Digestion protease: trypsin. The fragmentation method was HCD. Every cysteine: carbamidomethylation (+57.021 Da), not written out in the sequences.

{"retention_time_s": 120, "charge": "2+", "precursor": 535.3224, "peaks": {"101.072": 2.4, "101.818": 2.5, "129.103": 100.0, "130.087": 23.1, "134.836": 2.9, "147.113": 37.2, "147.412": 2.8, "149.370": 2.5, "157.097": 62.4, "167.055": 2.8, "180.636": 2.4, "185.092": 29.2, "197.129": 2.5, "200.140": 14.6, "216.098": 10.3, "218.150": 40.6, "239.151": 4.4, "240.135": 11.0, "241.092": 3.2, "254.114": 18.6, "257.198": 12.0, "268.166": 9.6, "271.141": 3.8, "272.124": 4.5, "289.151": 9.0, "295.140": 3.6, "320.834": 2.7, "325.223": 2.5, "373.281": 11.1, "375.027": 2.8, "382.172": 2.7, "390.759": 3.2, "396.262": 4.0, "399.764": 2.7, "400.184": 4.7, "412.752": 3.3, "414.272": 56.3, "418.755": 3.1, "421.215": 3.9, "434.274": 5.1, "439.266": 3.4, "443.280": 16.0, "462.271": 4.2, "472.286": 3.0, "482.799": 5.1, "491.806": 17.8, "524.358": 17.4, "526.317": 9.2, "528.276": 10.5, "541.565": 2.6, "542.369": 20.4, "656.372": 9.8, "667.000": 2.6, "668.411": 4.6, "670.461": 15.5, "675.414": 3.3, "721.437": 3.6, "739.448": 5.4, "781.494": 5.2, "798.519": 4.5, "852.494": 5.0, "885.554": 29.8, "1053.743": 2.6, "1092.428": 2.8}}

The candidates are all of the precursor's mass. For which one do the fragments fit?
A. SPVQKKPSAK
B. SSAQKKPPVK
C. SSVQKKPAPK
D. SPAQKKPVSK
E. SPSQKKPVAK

The peptide is SPSQKKPVAK (E). Series b and y, matched ions: 9 for A, 3 for B, 3 for C, 7 for D and 17 for E.

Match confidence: very high
Peak assignments: 129.103 = y1-H2O; 157.097 = a2; 414.272 = y4; 218.150 = y2; 147.113 = y1; 885.554 = y8; 185.092 = b2; 130.087 = y1-NH3; 542.369 = y5; 254.114 = b3-H2O; 491.806 = y9(2+); 443.280 = y8(2+); 670.461 = y6; 200.140 = y2-H2O; 257.198 = internal KK; 528.276 = b5; 216.098 = internal SQ; 656.372 = b6; 268.166 = internal PVA; 526.317 = p-H2O(2+); 781.494 = y7-NH3; 482.799 = y9-H2O(2+); 434.274 = y8-H2O(2+); 852.494 = b8; 400.184 = b4; 798.519 = y7; 272.124 = b3; 462.271 = b9(2+); 396.262 = y4-H2O; 472.286 = internal SQKK; 382.172 = b4-H2O; 399.764 = y7(2+); 197.129 = internal PV; 325.223 = internal KPV; 101.072 = imm(Q)